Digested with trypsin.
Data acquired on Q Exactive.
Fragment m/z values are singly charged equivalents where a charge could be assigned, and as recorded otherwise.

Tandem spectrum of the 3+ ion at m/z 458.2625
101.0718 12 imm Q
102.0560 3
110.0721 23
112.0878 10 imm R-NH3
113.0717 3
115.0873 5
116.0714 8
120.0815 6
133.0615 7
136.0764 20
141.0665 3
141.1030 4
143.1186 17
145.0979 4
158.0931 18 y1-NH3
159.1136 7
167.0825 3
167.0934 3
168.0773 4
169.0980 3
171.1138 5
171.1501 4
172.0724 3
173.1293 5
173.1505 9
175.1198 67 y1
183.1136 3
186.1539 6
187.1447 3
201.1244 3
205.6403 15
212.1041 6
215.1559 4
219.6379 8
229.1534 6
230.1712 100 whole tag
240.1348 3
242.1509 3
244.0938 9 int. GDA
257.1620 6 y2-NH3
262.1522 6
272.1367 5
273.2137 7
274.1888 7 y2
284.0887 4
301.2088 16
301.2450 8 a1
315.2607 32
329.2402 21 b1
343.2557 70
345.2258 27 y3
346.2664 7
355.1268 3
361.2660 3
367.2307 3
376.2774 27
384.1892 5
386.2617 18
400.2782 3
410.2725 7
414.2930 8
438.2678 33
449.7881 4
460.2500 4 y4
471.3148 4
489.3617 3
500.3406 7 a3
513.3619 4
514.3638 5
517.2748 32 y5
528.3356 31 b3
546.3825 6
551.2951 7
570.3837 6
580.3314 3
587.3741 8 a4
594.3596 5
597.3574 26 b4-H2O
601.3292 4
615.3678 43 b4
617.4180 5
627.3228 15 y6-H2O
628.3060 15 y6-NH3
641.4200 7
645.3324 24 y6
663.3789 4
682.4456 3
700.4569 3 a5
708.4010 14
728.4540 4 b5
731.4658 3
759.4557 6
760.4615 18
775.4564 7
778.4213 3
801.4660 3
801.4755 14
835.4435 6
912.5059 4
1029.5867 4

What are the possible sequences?
(tmt)-VQASIQGDAVR [99%]

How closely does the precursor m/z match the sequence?
m/z calculated: 458.2630. Resulting error: -1.2 ppm.

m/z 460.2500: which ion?
m/z: 460.2500 | Ion: y4 | Description: the last 4 residues (DAVR), charge 1+

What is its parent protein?
Nucleotide-binding protein H16_A3060 (H16_A3060, Q0K786), residues 119 to 129.